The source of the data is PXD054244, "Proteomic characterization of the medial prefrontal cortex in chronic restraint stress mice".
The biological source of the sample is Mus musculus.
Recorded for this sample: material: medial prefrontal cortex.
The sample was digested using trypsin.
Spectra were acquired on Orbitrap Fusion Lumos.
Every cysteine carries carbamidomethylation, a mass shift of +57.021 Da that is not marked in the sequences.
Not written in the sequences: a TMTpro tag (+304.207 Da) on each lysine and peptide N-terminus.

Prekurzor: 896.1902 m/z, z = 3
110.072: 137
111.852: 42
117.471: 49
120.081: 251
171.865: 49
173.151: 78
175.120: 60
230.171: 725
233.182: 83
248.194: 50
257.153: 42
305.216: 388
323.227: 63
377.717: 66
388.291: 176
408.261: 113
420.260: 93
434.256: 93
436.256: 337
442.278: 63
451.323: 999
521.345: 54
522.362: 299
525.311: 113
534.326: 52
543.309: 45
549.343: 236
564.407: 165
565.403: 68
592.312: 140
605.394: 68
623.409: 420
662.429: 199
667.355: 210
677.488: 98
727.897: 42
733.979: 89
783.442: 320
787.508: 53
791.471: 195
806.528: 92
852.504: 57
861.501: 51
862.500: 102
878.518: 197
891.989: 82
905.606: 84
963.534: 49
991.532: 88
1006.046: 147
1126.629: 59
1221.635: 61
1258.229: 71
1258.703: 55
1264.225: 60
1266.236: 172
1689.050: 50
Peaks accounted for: [(451.323, "y(1) +K"), (564.407, "y(2) +L"), (677.488, "y(3) +I"), (806.528, "y(4) +E"), (905.606, "y(5) +V"), (733.979, "y(7)++ +KE"), (436.256, "b(1) +M"), (549.343, "b(2) +L"), (662.429, "b(3) +L"), (791.471, "b(4) +E"), (862.500, "b(5) +A"), (991.532, "b(6) +E"), (408.261, "a(1)"), (521.345, "a(2)"), (305.216, "tag ion")]
Ranked matches:
1) MLLEAENDKEVEILK [0.99]
Modified residues: only the fixed ones | Chemical formula: C101[13C]21H207N21[15N]6O36S | Theoretical neutral mass: 2685.5444 Da | Mass error: +1.6 ppm | Bond coverage: 12 of 14 | Source protein: Protein furry homolog (Fry, E9Q8I9) | Organism: Mus musculus | Neutral mass: 2685.549 Da